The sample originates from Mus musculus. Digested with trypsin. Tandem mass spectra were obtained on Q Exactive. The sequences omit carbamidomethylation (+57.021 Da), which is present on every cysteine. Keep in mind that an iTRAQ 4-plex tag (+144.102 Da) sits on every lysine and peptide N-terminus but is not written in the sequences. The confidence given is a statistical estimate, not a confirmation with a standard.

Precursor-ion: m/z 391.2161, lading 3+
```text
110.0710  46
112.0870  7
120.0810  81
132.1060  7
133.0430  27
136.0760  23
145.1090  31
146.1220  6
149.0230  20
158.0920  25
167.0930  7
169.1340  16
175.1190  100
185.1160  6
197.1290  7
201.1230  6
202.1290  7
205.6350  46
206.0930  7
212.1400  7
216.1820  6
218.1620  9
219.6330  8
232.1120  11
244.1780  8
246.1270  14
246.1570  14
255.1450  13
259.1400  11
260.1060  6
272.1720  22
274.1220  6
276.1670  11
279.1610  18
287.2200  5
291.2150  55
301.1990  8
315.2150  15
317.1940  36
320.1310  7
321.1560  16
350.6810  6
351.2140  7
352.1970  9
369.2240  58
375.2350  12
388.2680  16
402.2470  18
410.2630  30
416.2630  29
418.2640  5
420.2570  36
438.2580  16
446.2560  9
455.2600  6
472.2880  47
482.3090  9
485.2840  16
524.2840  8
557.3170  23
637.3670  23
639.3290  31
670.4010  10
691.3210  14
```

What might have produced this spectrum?
VGHFDPVTR
Assignment confidence: very high

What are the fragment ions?
110.0710 imm H, 112.0870 imm R-17, 120.0810 imm F, 145.1090 intact tag, 158.0920 y1-17, 175.1190 y1, 216.1820 a1, 219.6330 b3^2+, 244.1780 b1, 259.1400 y2-17, 276.1670 y2, 301.1990 b2, 350.6810 b5^2+, 375.2350 y3, 410.2630 a3, 438.2580 b3, 455.2600 y4-17, 472.2880 y4

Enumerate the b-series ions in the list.
b1, b2, b3 and b5.